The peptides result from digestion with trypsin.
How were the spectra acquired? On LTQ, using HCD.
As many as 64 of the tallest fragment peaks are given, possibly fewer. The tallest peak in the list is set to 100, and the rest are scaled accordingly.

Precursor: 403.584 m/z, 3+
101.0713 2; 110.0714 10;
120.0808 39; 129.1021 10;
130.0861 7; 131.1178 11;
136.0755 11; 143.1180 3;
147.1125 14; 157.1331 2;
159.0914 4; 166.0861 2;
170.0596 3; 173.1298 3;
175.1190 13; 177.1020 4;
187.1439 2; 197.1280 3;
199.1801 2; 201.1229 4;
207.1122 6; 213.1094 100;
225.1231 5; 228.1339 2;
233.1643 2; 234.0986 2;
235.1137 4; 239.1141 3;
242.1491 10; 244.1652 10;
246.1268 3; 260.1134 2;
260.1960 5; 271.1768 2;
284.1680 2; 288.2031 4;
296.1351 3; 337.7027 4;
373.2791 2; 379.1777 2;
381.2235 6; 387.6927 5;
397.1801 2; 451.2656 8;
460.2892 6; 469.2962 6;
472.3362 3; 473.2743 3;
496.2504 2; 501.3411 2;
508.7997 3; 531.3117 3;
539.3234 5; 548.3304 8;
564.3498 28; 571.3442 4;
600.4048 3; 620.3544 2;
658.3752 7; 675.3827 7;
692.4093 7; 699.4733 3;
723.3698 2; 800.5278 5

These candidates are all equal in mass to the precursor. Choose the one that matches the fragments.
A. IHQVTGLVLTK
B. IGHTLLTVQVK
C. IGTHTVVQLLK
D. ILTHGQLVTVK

Option C. Per candidate, the matched b and y ions number 2 for A, 3 for B, 10 for C and 2 for D.

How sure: confident, 99%
Explained peaks: {"147.1125": "y1", "260.1960": "y2", "373.2791": "y3", "187.1439": "y3++", "501.3411": "y4", "600.4048": "y5", "699.4733": "y6", "800.5278": "y7", "469.2962": "y8++", "548.3304": "y10++", "129.1021": "y1-H2O", "130.0861": "y1-NH3", "460.2892": "y8-H2O++", "539.3234": "y10-H2O++", "143.1180": "a2", "244.1652": "a3", "296.1351": "internal-GTH", "397.1801": "internal-GTHT", "101.0713": "immonium Q", "110.0714": "immonium H"}